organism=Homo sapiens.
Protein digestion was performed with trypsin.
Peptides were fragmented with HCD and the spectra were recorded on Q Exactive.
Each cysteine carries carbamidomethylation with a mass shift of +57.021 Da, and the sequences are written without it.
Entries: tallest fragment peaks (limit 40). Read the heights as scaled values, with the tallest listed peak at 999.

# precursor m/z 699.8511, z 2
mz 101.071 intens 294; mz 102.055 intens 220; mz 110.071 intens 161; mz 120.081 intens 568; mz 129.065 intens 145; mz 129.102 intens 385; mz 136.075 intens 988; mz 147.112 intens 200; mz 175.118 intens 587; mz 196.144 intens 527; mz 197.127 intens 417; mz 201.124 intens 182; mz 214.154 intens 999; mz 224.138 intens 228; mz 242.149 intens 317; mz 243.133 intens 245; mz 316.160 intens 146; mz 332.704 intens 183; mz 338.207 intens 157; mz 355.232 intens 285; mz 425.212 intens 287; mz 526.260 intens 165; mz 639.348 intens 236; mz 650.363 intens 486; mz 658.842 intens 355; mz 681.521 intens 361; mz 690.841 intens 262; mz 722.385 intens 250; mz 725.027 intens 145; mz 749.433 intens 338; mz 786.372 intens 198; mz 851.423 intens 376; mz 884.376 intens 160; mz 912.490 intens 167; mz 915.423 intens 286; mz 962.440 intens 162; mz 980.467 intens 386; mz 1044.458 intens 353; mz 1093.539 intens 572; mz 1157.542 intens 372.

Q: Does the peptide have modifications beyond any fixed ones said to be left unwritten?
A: Yes, it is modified: oxidation on M6.

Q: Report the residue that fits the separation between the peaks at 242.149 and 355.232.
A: The gap is 113.083, which matches leucine or isoleucine (L/I), residue mass 113.084.

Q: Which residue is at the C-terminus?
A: R (arginine).

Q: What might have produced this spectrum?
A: QLLEEM(ox)LTSYR
Confidence: almost certain

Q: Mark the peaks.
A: a2 214.154, Imm-Y 136.075, y1 175.118, y8-CH4SO 980.467, y7-CH4SO 851.423, y9 1157.542, y8 1044.458, b2 242.149, a1 101.071, y3 425.212, y7 915.423, b3 355.232, p-H2O++ 690.841, LE internal 243.133, y5 639.348, b2-H2O 224.138, Imm-E 102.055, y6 786.372, y4 526.260, b3-NH3 338.207